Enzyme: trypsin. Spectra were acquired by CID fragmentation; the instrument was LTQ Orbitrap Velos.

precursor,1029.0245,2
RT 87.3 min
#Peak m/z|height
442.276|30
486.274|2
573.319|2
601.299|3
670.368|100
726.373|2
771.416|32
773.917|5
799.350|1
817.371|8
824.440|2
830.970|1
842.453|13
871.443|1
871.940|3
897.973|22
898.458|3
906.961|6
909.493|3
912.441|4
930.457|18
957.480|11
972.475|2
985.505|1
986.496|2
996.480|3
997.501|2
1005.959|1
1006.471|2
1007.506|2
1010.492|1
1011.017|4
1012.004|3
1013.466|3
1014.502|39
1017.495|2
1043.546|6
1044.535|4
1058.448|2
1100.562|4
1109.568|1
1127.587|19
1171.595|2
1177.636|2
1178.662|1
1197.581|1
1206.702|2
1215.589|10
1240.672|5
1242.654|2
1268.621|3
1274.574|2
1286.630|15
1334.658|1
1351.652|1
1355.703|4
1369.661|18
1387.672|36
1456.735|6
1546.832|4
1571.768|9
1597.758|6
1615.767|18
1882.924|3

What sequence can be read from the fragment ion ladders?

Precursor at m/z 1029.0245 and 2+, hence neutral mass 2056.034 Da.

y ions in order from the C-terminus, measured from water plus a proton (19.018):
y ion 442.276: +423.258 = a stretch of undetermined residues
y ion 573.319: +131.043 = M
y ion 670.368: +97.049 = P
y ion 771.416: +101.048 = T
y ion 842.453: +71.037 = A
y ion 957.480: +115.027 = D
y ion 1014.502: +57.022 = G
y ion 1127.587: +113.085 = L/I
y ion 1240.672: +113.085 = L/I
y ion 1355.703: +115.031 = D
y ion 1456.735: +101.032 = T
y ion 1571.768: +115.033 = D
Step from the last y ion to MH+: 485.27 = a stretch of undetermined residues

The b series is read from the N-terminus and starts from a proton (1.007):
b ion 486.274: +485.267 = a stretch of undetermined residues
b ion 601.299: +115.025 = D
b ion 817.371: +216.072 = possibly D + T, or E + S
b ion 930.457: +113.086 = L/I
b ion 1043.546: +113.089 = L/I
b ion 1100.562: +57.016 = G
b ion 1215.589: +115.027 = D
b ion 1286.630: +71.041 = A
b ion 1387.672: +101.042 = T
b ion 1615.767: +228.095 = possibly D + L/I, or E + V, or M + P, or N + N
b ion 1882.924: +267.157 = a stretch of undetermined residues
The whole peptide (MH+ - H2O) lies 156.11 above the last b ion, matching R

Partial sequence: <gap 485.267>DTDLLGDATPM<gap 267.157>R. Each L may be isoleucine.

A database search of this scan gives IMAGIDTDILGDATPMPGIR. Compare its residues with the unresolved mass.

485.267 = IMAGI (calculated 485.267)
267.157 = PGI (calculated 267.158)
Total: 2056.033 Da calculated, 2056.034 Da from the precursor.

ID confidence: confident
Annotated peaks:
  442.276 y4
  573.319 y5 +M
  670.368 y6 +P
  771.416 y7 +T
  842.453 y8 +A
  957.480 y9 +D
  1014.502 y10 +G
  1127.587 y11 +L
  1240.672 y12 +I
  1355.703 y13 +D
  1456.735 y14 +T
  1571.768 y15 +D
  871.443 y17++ +GI
  906.961 y18++ +A
  972.475 y19++ +M
  486.274 b5
  601.299 b6 +D
  817.371 b8 +TD
  930.457 b9 +I
  1043.546 b10 +L
  1100.562 b11 +G
  1215.589 b12 +D
  1286.630 b13 +A
  1387.672 b14 +T
  1615.767 b16 +PM
  1882.924 b19 +PGI
  824.440 y8-H2O
  1109.568 y11-H2O
  912.441 b9-H2O
  1197.581 b12-H2O
  1268.621 b13-H2O
  1369.661 b14-H2O
  1597.758 b16-H2O
  871.940 y17++ 13C